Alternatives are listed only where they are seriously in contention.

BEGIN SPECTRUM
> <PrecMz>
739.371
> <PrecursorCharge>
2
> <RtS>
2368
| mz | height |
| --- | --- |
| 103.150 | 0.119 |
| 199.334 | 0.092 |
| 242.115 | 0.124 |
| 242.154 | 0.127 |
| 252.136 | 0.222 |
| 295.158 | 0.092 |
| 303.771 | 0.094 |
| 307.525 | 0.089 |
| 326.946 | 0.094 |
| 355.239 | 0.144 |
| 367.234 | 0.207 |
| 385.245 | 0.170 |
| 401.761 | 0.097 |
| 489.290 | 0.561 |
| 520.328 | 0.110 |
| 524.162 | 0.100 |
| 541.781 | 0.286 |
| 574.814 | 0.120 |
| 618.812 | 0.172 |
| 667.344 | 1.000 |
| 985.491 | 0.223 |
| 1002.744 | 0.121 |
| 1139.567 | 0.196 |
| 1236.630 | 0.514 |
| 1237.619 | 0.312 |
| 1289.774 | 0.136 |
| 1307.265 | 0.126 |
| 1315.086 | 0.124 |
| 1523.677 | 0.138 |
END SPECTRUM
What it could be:
1. SGPPGPPGGPGMPPGGR[Label:13C(6)] | 0.90
Molecular formula: C57[13C]6H98N20O19S
Intensity explained: 56%
Backbone bonds with an ion: 6 of 16
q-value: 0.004
Protein match: Far upstream element-binding protein 2 (KHSRP, Q92945)
Position in protein: 395-411
Protein's organism: Homo sapiens
Peak assignments: 242.115 (b3); 252.136 (GPP internal); 489.290 (y5); 541.781 (y12^2+); 618.812 (y14^2+); 667.344 (y15^2+); 985.491 (y11); 1139.567 (y13); 1236.630 (y14)

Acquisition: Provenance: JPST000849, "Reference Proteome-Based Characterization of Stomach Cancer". The sample was taken from Homo sapiens. Sample details: strain: SNU-16; material: cells; health: stomach cancer; fraction: fraction 6. Digest: trypsin. Mass spectrometer: Q Exactive. Fragmentation method: HCD.